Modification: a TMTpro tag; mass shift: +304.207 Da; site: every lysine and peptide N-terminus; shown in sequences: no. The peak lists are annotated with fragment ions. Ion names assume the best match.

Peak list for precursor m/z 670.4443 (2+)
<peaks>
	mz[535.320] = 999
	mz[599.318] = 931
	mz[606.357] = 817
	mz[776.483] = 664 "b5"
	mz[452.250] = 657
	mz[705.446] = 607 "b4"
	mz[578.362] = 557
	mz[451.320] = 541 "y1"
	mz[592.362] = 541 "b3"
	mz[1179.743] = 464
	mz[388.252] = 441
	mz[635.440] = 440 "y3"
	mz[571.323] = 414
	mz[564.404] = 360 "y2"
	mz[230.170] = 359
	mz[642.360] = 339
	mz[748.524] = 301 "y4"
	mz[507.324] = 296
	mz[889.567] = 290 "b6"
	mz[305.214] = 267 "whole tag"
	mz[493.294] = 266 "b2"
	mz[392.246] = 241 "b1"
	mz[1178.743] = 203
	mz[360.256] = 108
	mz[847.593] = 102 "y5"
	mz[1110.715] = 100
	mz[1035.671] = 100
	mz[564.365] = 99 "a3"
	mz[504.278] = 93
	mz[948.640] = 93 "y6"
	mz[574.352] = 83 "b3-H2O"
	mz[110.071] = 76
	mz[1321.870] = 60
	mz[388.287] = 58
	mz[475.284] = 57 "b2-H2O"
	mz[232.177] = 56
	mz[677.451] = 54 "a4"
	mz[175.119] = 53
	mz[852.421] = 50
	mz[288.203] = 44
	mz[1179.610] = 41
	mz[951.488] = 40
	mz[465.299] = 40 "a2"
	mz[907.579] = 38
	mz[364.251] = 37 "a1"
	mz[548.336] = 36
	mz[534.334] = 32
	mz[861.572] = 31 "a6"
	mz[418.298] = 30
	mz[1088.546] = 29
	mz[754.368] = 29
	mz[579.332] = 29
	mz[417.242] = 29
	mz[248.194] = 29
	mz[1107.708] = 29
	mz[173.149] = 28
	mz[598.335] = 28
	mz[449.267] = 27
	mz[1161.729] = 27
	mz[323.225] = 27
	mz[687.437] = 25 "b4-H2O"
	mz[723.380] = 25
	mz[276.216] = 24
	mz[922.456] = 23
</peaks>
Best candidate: STVLALK
Chance of being right: 99%
Other contenders: none
Formula: C49[13C]14H112N10[15N]4O16 | Error: +0.6 ppm | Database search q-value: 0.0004

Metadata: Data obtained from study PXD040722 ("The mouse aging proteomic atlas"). This sample is of Mus musculus origin. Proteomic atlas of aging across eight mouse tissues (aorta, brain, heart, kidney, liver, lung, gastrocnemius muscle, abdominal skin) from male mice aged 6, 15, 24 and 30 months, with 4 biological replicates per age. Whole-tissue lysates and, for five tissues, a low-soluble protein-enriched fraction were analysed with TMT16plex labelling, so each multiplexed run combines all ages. Sample conditions: strain: C57BL/6J; genotype: wild type; mixed in run: ages 6, 15, 24 and 30 months. The proteins had been digested by trypsin. Mass spectrometer: Orbitrap Fusion Lumos.